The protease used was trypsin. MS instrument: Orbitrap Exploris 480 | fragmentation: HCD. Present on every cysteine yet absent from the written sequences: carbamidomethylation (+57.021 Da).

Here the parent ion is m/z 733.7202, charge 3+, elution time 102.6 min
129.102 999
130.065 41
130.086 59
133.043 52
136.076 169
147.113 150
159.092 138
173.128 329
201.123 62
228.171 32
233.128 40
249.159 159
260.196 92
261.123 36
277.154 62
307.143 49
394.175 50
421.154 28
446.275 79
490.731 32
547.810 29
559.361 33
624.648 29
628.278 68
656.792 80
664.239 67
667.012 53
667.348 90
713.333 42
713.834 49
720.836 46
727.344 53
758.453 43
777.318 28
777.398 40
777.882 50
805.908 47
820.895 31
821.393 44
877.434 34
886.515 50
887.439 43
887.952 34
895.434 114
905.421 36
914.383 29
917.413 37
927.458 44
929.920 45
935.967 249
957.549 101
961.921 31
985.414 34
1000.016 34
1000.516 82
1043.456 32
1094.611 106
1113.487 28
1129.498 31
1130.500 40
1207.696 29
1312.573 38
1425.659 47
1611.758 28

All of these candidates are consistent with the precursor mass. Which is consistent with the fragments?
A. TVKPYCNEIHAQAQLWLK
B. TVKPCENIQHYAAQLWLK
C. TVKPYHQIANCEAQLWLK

Final answer: A, TVKPYCNEIHAQAQLWLK.

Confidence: 99%
Interpreted peaks:
ion	m/z
y1	147.113
y2	260.196
y3	446.275
y4	559.361
y6	758.453
y7	886.515
y8	957.549
y9	1094.611
y9^2	547.810
y10	1207.696
y13^2	805.908
y14^2	887.439
y15^2	935.967
y16^2	1000.016
y16^3	667.012
b2	201.123
b14^2	820.895
b15^2	877.434
y1-H2O	129.102
y1-NH3	130.086
y15-NH3^2	927.458
a2	173.128
int(PYC)	421.154
int(PYCNE)	664.239
int(PYCNEI)	777.318
immonium C(cam)	133.043
immonium Y	136.076
immonium W	159.092
y16^3 M+1	667.348
b14^2 M+1	821.393